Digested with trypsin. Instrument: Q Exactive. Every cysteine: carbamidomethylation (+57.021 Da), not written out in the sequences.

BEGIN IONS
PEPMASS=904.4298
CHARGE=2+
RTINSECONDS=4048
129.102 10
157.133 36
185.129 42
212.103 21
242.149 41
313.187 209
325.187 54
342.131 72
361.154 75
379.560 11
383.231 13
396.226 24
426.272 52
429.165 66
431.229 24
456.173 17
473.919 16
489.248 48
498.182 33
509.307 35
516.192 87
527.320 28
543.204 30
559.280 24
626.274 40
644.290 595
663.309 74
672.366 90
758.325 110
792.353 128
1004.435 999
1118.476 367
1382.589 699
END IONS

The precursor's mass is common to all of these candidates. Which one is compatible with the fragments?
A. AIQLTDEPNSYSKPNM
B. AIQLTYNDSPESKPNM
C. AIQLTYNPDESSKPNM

Answer: C (AIQLTYNPDESSKPNM). Ion types: b and y; matched: 7 for A, 9 for B and 11 for C.

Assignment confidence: 0.99
Assignments: 1004.435 -> y9, 1382.589 -> y12, 644.290 -> PDESSK internal, 1118.476 -> y10, 313.187 -> b3, 792.353 -> y7, 672.366 -> b6-H2O, 516.192 -> PDESS internal, 361.154 -> y3, 663.309 -> y6, 342.131 -> PDE internal, 429.165 -> PDES internal, 426.272 -> b4, 489.248 -> y4, 185.129 -> b2, 242.149 -> IQ internal, 157.133 -> a2, 509.307 -> b5-H2O, 527.320 -> b5, 212.103 -> NP internal, 456.173 -> NPDE internal